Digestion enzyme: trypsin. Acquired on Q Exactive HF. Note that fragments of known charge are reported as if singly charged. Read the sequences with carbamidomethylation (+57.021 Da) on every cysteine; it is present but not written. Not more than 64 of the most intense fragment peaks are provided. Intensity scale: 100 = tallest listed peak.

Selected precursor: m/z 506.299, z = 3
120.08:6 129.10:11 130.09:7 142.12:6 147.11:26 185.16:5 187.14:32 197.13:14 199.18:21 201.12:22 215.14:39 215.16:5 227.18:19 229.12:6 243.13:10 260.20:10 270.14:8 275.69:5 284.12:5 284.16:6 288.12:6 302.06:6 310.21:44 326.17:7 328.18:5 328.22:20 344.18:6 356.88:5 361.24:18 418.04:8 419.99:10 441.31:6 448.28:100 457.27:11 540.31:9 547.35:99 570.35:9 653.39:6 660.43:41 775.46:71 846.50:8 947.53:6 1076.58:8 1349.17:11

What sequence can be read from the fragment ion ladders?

Taking the precursor at m/z 506.299 with its charge of 3+, we get a neutral mass of 1515.875 Da.

Start at 19.018 (water plus a proton) and follow the y series from the C-terminus:
y1 147.11: +128.09 = K
y2 260.20: +113.09 = L/I
y3 361.24: +101.04 = T
y4 448.28: +87.04 = S
y5 547.35: +99.07 = V
y6 660.43: +113.08 = L/I
y7 775.46: +115.03 = D
y8 846.50: +71.04 = A
y9 947.53: +101.03 = T
y10 1076.58: +129.05 = E
Interval from the last y ion to the full peptide (MH+): 440.30 = a gap of unknown composition

Stepping through the b ions from the N-terminus, beginning from a proton (1.007):
b2 215.14: +214.13 = a gap that fits L/I + T (order open)
b3 328.22: +113.08 = L/I
b4 441.31: +113.09 = L/I
b5 570.35: +129.04 = E

Sequence with mass gaps: [214.13 Da]LLETADLVSTLK. Any L could be I.

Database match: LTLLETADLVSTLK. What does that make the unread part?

LT weighs 214.132, for the gap of 214.13.
Total: 1515.876 Da calculated, 1515.875 Da from the precursor.

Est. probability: 99%
Explained peaks:
| m/z | ion |
|---|---|
| 147.11 | y1 +K |
| 260.20 | y2 +L |
| 361.24 | y3 +T |
| 448.28 | y4 +S |
| 547.35 | y5 +V |
| 660.43 | y6 +L |
| 775.46 | y7 +D |
| 846.50 | y8 +A |
| 947.53 | y9 +T |
| 1076.58 | y10 +E |
| 215.14 | b2 +LT |
| 328.22 | b3 +L |
| 441.31 | b4 +L |
| 570.35 | b5 +E |
| 129.10 | y1-H2O |
| 130.09 | y1-NH3 |
| 197.13 | b2-H2O |
| 310.21 | b3-H2O |
| 653.39 | b6-H2O |
| 187.14 | a2 |
| 199.18 | int(LL-CO) |
| 201.12 | int(DL-CO) |
| 227.18 | int(LL) |
| 229.12 | int(DL) |
| 243.13 | int(LE) |
| 288.12 | int(TAD) |
| 328.18 | int(DLV) |
| 457.27 | int(TLLE) |